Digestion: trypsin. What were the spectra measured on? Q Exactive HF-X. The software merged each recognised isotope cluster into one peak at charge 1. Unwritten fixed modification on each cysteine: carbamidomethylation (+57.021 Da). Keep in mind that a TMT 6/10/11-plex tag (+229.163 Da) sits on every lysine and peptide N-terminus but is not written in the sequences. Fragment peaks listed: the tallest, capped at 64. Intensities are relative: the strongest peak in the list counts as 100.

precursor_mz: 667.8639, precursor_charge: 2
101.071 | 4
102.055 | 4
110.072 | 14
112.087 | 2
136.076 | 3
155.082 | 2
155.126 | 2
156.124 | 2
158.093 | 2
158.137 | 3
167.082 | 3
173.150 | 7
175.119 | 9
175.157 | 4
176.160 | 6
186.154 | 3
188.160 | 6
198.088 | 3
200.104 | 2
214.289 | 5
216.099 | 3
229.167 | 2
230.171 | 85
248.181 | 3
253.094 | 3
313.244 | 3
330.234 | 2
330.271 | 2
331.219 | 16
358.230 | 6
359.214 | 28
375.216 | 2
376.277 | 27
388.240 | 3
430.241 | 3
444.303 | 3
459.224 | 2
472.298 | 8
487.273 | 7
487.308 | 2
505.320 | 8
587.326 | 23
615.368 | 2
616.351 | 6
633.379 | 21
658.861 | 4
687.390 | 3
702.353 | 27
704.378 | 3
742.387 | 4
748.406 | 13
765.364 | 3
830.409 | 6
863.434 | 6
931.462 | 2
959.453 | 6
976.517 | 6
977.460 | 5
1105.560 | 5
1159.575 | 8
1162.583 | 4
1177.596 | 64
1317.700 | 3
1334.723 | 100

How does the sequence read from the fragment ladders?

The neutral mass is 1333.713 Da for the 2+ precursor at m/z 667.8639.

For the y series, read from the C-terminus and start from water plus a proton (19.018):
y1 376.277: +357.259 = K(+229.16)
y2 505.320: +129.043 = E
y3 633.379: +128.059 = Q
y4 748.406: +115.027 = D
y5 863.434: +115.028 = D
y6 976.517: +113.083 = L/I
Whole peptide (MH+) minus the last y ion: 358.20 = E with the terminal +229.16

From a start of one proton (1.007), the b ions read from the N-terminal end:
b1 359.214: +358.207 = E with the terminal +229.16
b2 472.298: +113.084 = L/I
b3 587.326: +115.028 = D
b4 702.353: +115.027 = D
b5 830.409: +128.056 = Q
b6 959.453: +129.044 = E
From the end of the b ladder to the whole peptide (MH+, less water): 357.26 = K(+229.16)

Assigned peptide ELDDQEK, theoretical mass 1333.713 Da. The masses do not tell L from I, so that choice is not read from the ladders.

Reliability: near certain
Ion assignments:
| m/z | ion |
|---|---|
| 101.07 | immonium Q |
| 102.06 | immonium E |
| 230.17 | cleaved tag |
| 331.22 | a1 |
| 359.21 | b1 |
| 376.28 | y1 |
| 444.30 | a2 |
| 472.30 | b2 |
| 487.31 | y2-H2O |
| 505.32 | y2 |
| 587.33 | b3 |
| 615.37 | y3-H2O |
| 616.35 | y3-NH3 |
| 633.38 | y3 |
| 658.86 | precursor-H2O++ |
| 702.35 | b4 |
| 748.41 | y4 |
| 830.41 | b5 |
| 863.43 | y5 |
| 931.46 | a6 |
| 959.45 | b6 |
| 976.52 | y6 |
| 1334.72 | precursor |